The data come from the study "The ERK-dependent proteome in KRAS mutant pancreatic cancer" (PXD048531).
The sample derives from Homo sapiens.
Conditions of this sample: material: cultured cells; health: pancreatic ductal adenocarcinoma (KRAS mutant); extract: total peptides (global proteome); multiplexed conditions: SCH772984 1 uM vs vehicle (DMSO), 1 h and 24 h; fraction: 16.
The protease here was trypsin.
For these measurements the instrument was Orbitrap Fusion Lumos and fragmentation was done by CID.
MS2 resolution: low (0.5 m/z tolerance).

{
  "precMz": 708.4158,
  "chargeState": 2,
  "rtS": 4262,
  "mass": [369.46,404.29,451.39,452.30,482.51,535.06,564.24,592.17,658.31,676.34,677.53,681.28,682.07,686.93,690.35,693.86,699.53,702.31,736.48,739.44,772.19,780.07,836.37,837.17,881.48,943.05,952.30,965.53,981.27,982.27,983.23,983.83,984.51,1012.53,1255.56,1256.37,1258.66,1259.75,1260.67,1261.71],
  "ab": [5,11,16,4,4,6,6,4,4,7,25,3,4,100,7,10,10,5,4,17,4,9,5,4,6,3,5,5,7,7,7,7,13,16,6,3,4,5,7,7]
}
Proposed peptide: [TMTpro]-VMGFPEK[TMTpro] (prob. 99%)
Modifications: a TMTpro tag on the N-terminus and a TMTpro tag on K7
Chemical formula: C53[13C]14H108N10[15N]4O16S
Calculated monoisotopic mass: 1414.8140 Da
Error: +2.2 ppm
Intensity explained: 30%
Backbone bonds with an ion: 5 of 6
From protein: Intermembrane lipid transfer protein VPS13C (VPS13C, Q709C8)
Protein positions: 2444-2450
Organism: Homo sapiens
Measured neutral mass: 1414.817 Da
Order not fixed by the main ion series: G3-F4
Peak labels:
y1: 451.39
y3: 677.53
y5: 881.48
y6: 1012.53
b1: 404.29
b4: 739.44
b5: 836.37
b6: 965.53
precursor-H2O²⁺: 699.53
y1 iso1: 452.30